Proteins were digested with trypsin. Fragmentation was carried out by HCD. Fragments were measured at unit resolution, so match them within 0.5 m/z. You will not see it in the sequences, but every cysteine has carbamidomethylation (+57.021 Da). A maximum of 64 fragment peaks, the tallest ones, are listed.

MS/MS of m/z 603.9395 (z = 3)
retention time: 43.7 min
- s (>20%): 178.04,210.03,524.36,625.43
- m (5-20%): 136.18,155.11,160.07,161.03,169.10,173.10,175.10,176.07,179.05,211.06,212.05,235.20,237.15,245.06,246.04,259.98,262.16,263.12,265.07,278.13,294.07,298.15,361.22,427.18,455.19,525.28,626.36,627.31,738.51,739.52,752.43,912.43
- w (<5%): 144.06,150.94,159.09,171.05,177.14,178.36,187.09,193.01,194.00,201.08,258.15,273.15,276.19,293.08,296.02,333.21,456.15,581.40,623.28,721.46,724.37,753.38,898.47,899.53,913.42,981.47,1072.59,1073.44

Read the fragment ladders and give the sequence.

The precursor at m/z 603.9395, charge 3+, has a neutral mass of 1808.797 Da.

y ions: C-terminus first, starting mass water plus a proton (19.018):
y1 175.10: +156.08 = R
y2 262.16: +87.06 = S
y3 361.22: +99.06 = V
y4 524.36: +163.14 = Y
y5 625.43: +101.07 = T
y6 738.51: +113.08 = L/I
y7 898.47: +159.96 = C(+57.02)
Remaining mass between the last y ion and MH+: 911.33 = a gap (residues unknown)

Starting from a proton (1.007), the b series reads from the N-terminus:
b2 155.11: +154.10 = a gap (could be G + P, in either order)
b4 455.19: +300.08 = a gap (could be H + Y, or N + W, in either order)
b6 623.28: +168.09 = a gap (could be A + P, in either order)
b7 752.43: +129.15 = E
b8 912.43: +160.00 = C(+57.02)
b9 1072.59: +160.16 = C(+57.02)

Partial sequence: [154.10 Da][300.08 Da][168.09 Da]ECCLTYVSR. L is written for L/I.

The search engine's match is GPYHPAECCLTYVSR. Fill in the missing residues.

154.10 Da is GP, whose residues add up to 154.074.
300.08 Da is YH, whose residues add up to 300.122.
168.09 Da is PA, whose residues add up to 168.090.
The whole peptide comes to 1808.797 Da, against 1808.797 measured.

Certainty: 99%
Explained peaks: 625.43 (y5), 524.36 (y4), 262.16 (y2), 626.36 (y5 isotope), 738.51 (y6), 175.10 (y1), 525.28 (y4 isotope), 361.22 (y3), 455.19 (b4), 752.43 (b7), 912.43 (b8), 155.11 (b2), 136.18 (imm(Y)), 721.46 (y6-NH3), 753.38 (b7 isotope), 913.42 (b8 isotope), 1072.59 (b9), 898.47 (y7), 623.28 (b6)